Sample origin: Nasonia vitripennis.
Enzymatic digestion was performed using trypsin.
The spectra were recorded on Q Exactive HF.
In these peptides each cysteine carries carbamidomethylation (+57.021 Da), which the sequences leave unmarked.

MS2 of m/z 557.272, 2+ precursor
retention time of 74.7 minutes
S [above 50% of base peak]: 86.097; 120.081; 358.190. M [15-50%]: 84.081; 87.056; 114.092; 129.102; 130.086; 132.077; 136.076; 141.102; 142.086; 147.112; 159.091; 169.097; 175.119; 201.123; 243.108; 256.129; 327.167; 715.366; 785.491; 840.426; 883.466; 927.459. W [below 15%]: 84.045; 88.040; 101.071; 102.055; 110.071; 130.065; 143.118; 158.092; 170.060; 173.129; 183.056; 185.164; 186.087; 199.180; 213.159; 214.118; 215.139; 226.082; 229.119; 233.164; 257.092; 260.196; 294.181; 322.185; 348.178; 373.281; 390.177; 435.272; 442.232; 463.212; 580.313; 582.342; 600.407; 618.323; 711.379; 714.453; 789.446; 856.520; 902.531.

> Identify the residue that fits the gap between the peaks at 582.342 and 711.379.
Gap 129.037: glutamate (E), residue mass 129.043.

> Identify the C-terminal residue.
Arginine (R)

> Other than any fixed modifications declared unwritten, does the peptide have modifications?
No, none.

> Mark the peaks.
{"y1": 175.12, "y2": 322.19, "y3": 435.27, "y4": 582.34, "y5": 711.38, "y6": 840.43, "y7": 927.46, "y1-NH3": 158.09, "imm E-H2O": 84.05, "imm L/I": 86.10, "imm E": 102.06, "imm F": 120.08, "imm W": 159.09}

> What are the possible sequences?
WSEEFIFR
Match probability: 0.99

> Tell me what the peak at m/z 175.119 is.
m/z 175.119 = y1; the last residue (R), charge 1+.

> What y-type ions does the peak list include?
y1, y2, y3, y4, y5, y6 and y7.